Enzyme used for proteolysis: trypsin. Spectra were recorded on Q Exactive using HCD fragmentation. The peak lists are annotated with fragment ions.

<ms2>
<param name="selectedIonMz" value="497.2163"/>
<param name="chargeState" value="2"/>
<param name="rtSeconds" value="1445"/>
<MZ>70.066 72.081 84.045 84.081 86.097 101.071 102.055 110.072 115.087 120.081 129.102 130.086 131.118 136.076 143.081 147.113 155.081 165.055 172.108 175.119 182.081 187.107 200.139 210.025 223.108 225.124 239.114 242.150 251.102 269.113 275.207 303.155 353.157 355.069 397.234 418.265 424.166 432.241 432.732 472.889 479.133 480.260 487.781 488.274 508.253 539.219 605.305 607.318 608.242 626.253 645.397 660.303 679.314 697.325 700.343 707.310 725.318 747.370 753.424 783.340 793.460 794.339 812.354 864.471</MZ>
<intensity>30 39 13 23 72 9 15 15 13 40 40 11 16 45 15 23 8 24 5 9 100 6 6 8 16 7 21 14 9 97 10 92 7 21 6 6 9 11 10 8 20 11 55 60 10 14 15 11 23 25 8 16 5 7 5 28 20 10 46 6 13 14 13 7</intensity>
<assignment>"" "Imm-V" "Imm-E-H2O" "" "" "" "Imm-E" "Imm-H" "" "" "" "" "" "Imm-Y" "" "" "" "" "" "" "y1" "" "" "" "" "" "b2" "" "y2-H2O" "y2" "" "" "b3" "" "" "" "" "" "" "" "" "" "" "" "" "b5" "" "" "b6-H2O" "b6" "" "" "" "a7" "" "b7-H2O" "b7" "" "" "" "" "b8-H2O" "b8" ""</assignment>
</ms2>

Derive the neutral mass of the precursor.
Mass (neutral) 992.418 Da, computed as (m/z − 1.00728) × 2.

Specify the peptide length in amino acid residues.
Peptide length = 9 residues.

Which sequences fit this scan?
- THNGESVSY	0.99

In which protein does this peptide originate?
Ribose-phosphate pyrophosphokinase 1 (PRPS1, P60891), residues 303 to 311 (not unique: other genes encoding it, 2).

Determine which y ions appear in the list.
y1 and y2.

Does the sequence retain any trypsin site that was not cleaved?
It has none.